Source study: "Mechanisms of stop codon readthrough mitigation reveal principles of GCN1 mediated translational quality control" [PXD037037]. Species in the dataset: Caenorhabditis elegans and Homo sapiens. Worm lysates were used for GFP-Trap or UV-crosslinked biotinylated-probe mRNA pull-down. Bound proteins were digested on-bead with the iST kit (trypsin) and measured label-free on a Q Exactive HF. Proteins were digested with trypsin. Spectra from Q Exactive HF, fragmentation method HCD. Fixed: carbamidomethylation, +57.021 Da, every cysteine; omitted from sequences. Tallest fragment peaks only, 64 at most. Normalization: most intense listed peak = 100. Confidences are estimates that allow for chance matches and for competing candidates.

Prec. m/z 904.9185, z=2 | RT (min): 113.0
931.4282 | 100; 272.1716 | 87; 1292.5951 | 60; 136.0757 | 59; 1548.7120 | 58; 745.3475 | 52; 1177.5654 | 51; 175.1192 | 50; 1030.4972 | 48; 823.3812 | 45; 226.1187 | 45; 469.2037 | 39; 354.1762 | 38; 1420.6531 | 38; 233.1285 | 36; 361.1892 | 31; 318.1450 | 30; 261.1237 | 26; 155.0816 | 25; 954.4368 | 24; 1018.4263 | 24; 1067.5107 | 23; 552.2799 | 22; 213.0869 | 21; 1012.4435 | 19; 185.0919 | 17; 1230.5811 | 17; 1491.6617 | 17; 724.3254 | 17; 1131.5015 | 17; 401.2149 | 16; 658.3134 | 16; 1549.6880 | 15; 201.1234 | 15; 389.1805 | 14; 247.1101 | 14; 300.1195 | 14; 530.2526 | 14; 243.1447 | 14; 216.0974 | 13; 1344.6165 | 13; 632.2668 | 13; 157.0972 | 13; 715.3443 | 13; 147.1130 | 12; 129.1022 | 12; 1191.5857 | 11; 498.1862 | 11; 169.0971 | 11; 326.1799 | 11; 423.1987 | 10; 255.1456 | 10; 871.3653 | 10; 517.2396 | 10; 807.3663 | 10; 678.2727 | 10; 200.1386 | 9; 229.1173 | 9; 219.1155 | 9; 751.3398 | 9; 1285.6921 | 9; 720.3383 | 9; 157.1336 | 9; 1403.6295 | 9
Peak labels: y1 175.1192; y2 272.1716; y3 401.2149; y4 530.2526; y5 658.3134; y6 745.3475; y7 931.4282; y8 1030.4972; y9 1177.5654; y10 1292.5951; y11 1420.6531; y13 1548.7120; y14^2 823.3812; b2 261.1237; b3 318.1450; b4 389.1805; b5 517.2396; b6 632.2668; y2-NH3 255.1456; y11-NH3 1403.6295; a2 233.1285; a4 361.1892; int PG 155.0816; int SQ 216.0974; int PGA 226.1187; int PGAQ 354.1762; int PGAQD 469.2037; Y immonium 136.0757
Rank 1: YPGAQDFVWSQEEPR
Confidence: high, 99%
Modified residues: none | Chemical formula: C82H113N21O26 | Monoisotopic mass: 1807.8166 Da | Share of listed intensity explained: 67% | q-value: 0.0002 | Taxon: Caenorhabditis elegans | Observed mass: 1807.822 Da